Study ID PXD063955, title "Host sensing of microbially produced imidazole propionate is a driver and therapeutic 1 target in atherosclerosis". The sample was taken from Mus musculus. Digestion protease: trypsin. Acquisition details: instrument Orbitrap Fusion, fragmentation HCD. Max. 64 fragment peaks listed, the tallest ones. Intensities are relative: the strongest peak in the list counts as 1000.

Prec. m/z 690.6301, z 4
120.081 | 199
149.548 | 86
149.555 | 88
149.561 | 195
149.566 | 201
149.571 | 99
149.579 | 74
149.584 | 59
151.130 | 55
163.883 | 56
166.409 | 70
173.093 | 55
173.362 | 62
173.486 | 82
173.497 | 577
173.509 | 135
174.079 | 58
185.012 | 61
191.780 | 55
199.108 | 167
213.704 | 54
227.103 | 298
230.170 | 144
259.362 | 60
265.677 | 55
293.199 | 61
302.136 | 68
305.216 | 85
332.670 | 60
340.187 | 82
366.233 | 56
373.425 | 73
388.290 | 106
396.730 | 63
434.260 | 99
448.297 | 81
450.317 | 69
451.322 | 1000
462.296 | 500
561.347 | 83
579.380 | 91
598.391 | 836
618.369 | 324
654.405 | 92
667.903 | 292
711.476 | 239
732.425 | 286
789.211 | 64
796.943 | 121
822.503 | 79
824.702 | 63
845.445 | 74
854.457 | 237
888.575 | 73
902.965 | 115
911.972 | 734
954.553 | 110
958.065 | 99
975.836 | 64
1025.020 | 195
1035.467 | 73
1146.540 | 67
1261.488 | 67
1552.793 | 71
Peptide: [TMTpro]-EGK[TMTpro]PTNVEEDDPELFK[TMTpro] (confident)
Elemental formula: C104[13C]21H198N22[15N]6O40 | Precursor mass error: +2.4 ppm | Intensity explained: 60% | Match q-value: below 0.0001 | From protein: DnaJ homolog subfamily C member 8 (Dnajc8, Q6NZB0) | Taxon: Mus musculus | Residues the ladder does not order: G2-K3, P4-T5, P12-E13
Annotation: 451.322 y_1 | 598.391 y_2 | 711.476 y_3 | 434.260 b_1 | 462.296 b_3^2 | 561.347 b_5^2 | 618.369 b_6^2 | 667.903 b_7^2 | 732.425 b_8^2 | 796.943 b_9^2 | 854.457 b_10^2 | 911.972 b_11^2 | 1025.020 b_13^2 | 822.503 y_4-H2O | 902.965 b_11-H2O^2 | 199.108 int(PT) | 227.103 int(PE) | 340.187 int(PEL) | 120.081 imm(F) | 305.216 intact tag